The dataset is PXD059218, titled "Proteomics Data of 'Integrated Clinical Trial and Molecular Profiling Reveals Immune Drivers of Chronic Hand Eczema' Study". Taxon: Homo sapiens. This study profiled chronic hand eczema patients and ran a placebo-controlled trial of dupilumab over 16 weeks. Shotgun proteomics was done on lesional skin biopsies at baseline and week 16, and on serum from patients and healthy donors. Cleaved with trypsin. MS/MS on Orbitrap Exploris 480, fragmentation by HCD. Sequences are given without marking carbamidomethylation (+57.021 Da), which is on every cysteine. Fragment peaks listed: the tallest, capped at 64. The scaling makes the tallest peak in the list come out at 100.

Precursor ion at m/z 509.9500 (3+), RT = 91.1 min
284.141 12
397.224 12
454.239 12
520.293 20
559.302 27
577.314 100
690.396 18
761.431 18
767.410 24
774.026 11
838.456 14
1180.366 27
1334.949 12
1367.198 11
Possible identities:
- PWIGLAEALGTLMR - 0.99
Molecular formula: C70H114N18O18S
Theoretical neutral mass: 1526.8279 Da
Explained intensity: 81%
Cleavages seen: 7 of 13
Protein: D-3-phosphoglycerate dehydrogenase (PHGDH, O43175)
Interpreted peaks: 284.14 is b2, 397.22 is b3, 454.24 is b4, 520.29 is y4, 559.30 is y5-H2O, 577.31 is y5, 690.40 is y6, 761.43 is y7, 767.41 is b7, 838.46 is b8